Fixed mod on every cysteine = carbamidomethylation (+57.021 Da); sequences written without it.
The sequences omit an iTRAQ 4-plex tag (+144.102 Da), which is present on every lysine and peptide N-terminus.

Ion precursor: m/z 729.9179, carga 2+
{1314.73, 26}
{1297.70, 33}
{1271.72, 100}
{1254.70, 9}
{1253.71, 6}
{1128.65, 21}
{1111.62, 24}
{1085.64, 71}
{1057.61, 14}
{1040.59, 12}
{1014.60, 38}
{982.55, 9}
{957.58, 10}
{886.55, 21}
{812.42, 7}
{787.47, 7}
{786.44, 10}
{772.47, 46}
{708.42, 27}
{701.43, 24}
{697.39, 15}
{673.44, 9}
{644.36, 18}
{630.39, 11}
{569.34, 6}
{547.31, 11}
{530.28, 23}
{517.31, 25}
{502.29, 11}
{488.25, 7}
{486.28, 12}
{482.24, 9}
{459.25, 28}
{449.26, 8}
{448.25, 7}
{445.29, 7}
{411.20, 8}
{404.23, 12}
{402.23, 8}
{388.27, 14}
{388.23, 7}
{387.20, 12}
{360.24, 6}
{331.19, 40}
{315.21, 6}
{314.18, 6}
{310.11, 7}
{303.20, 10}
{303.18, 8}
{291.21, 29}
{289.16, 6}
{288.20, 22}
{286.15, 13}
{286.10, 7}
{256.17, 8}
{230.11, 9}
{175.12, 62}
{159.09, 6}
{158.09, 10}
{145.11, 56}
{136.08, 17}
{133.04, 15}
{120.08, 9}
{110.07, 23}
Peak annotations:
| m/z | ion |
|---|---|
| 175.12 | y1+ +R |
| 303.18 | y2+ +Q |
| 404.23 | y3+ +T |
| 517.31 | y4+ +L |
| 630.39 | y5+ +I |
| 701.43 | y6+ +A |
| 772.47 | y7+ +A |
| 1057.61 | y10+ +GAR(+0.98) |
| 1128.65 | y11+ +A |
| 331.19 | b1+ +W |
| 402.23 | b2+ +A |
| 459.25 | b3+ +G |
| 530.28 | b4+ +A |
| 158.09 | y1-NH3+ |
| 286.15 | y2-NH3+ |
| 387.20 | y3-NH3+ |
| 1040.59 | y10-NH3+ |
| 1111.62 | y11-NH3+ |
| 812.42 | b7-NH3+ |
| 303.20 | a1+ |
| 502.29 | a4+ |
| 256.17 | AAI internal |
| 159.09 | immonium W |
| 145.11 | tag ion |
Ranked matches: {"WAGAR(+0.98)AAILTQR": "probable"}
Modified residues: citrullination on R5
Elemental formula: C62[13C]3H107N20[15N]O17
Calculated mass: 1457.8225 Da
Error: -0.8 ppm
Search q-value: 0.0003
From protein: Flavin-containing monooxygenase (Gm4846, B2RWH8)
Protein positions: 480-491
Species: Mus musculus

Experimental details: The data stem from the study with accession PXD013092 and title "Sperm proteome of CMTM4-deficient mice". This sample is of Mus musculus origin. Sample details: material: sperm; itraq mix: Cmtm4 knockout and wild type. Proteins were proteolysed with trypsin. The instrument used was Q Exactive.